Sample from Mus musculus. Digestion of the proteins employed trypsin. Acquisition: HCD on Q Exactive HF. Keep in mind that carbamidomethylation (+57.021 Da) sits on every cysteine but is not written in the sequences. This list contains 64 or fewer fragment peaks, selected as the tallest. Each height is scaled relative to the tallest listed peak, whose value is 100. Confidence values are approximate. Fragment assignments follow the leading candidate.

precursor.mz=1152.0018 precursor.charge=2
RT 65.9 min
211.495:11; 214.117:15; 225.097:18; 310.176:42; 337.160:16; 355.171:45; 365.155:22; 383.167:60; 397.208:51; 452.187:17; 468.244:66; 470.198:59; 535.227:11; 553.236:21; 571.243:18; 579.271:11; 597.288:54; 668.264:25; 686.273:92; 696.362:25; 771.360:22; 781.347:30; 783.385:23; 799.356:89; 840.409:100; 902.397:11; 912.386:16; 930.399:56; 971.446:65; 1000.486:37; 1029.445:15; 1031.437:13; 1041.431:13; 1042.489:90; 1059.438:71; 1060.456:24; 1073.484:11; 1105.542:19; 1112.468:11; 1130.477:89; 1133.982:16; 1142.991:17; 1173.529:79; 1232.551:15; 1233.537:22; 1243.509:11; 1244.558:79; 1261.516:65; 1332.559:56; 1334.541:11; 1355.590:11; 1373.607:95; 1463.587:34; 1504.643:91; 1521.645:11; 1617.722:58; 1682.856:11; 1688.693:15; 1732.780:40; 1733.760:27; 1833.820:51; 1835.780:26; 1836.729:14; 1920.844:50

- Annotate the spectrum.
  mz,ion
310.176,y2
397.208,y3
468.244,y4
597.288,y5
696.362,y6
783.385,y7
840.409,y8
971.446,y9
1042.489,y10
1173.529,y11
1244.558,y12
1373.607,y13
1504.643,y14
1617.722,y15
1833.820,y17
1920.844,y18
1029.445,y19 2+
383.167,b4
470.198,b5
571.243,b6
686.273,b7
799.356,b8
930.399,b9
1059.438,b10
1130.477,b11
1261.516,b12
1332.559,b13
1463.587,b14
1835.780,b18
579.271,y5-H2O
1355.590,y13-H2O
365.155,b4-H2O
452.187,b5-H2O
553.236,b6-H2O
668.264,b7-H2O
781.347,b8-H2O
912.386,b9-H2O
1041.431,b10-H2O
1112.468,b11-H2O
1243.509,b12-H2O
1688.693,b17-H2O
355.171,a4
771.360,a8
902.397,a9
1142.991,precursor-H2O 2+
225.097,int. SH

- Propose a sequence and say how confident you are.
  ASSHSTDLMEAMAMGSVEASYK
Chance of being right: 99%

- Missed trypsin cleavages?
  No missed cleavages.

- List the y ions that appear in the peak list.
  y2, y3, y4, y5, y6, y7, y8, y9, y10, y11, y12, y13, y14, y15, y17, y18 and y19.